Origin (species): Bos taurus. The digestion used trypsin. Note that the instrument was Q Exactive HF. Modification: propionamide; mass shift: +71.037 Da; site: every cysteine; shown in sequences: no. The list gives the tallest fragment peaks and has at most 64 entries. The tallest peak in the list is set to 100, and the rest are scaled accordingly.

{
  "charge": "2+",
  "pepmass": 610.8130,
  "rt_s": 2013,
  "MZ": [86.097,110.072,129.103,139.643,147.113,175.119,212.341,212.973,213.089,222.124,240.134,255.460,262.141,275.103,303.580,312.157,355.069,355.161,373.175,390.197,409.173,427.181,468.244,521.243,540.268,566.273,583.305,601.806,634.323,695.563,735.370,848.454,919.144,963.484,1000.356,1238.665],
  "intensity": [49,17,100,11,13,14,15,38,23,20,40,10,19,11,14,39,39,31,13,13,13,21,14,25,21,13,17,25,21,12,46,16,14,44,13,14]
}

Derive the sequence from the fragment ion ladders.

The precursor, m/z 610.8130 with charge state 2+, has neutral mass 1219.611 Da.

Here is the y series, read from the C-terminus and starting from water plus a proton (19.018):
y1 147.113: +128.095 = K
y2 262.141: +115.028 = D
y3 390.197: +128.056 = Q
y4 521.243: +131.046 = M
y5 634.323: +113.080 = L/I
y6 735.370: +101.047 = T
y7 848.454: +113.084 = L/I
y8 963.484: +115.030 = D
Subtracting the last y ion from MH+: 257.13 = possibly A + W, or E + K, or R + T (order not shown)

So far the sequence reads [257.13 Da]DLTLMQDK, with masses in place of the unread parts. L = Leu or Ile.

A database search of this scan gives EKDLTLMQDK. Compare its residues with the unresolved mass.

EK accounts for the 257.13 gap (calc. 257.138).
Whole peptide: calculated 1219.612 Da, measured 1219.611.

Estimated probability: 99%
Peak annotations:
129.103	y_1-H2O+
86.097	Imm-L/I
735.370	y_6+
963.484	y_8+
240.134	b_2-H2O+
355.161	b_3-H2O+
521.243	y_4+
601.806	prec-H2O++
634.323	y_5+
262.141	y_2+
848.454	y_7+
468.244	b_4-H2O+
147.113	y_1+
390.197	y_3+
373.175	b_3+